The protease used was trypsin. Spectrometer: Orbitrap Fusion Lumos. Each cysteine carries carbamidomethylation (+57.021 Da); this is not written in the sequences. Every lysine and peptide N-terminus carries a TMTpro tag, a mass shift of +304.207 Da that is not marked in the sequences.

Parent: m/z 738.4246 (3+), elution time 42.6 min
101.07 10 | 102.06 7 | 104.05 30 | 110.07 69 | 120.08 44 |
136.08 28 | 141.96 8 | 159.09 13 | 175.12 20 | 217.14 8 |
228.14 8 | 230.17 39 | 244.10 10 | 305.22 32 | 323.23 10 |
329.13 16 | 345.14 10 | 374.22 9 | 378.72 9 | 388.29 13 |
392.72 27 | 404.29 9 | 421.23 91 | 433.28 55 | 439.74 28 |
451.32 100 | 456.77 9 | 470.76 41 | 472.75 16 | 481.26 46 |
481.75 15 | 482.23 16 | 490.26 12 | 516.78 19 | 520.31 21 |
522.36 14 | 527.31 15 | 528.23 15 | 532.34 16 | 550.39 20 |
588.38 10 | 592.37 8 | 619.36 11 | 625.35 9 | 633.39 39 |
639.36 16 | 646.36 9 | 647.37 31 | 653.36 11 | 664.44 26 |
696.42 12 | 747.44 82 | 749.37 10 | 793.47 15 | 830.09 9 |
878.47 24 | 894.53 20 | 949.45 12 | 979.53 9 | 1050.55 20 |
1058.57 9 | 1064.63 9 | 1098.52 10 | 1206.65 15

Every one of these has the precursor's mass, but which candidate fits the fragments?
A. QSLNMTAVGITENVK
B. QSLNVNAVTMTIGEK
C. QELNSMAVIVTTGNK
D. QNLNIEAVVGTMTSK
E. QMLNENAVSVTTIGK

The answer is A. Per candidate, the matched b and y ions number 14 for A, 5 for B, 2 for C, 2 for D and 2 for E.

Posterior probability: 99%
Interpreted peaks:
- 451.32: y1
- 550.39: y2
- 664.44: y3
- 793.47: y4
- 894.53: y5
- 1064.63: y7
- 433.28: b1
- 520.31: b2
- 633.39: b3
- 747.44: b4
- 878.47: b5
- 979.53: b6
- 1050.55: b7
- 1206.65: b9
- 228.14: int(AVG)
- 101.07: immonium Q
- 102.06: immonium E
- 104.05: immonium M
- 305.22: whole tag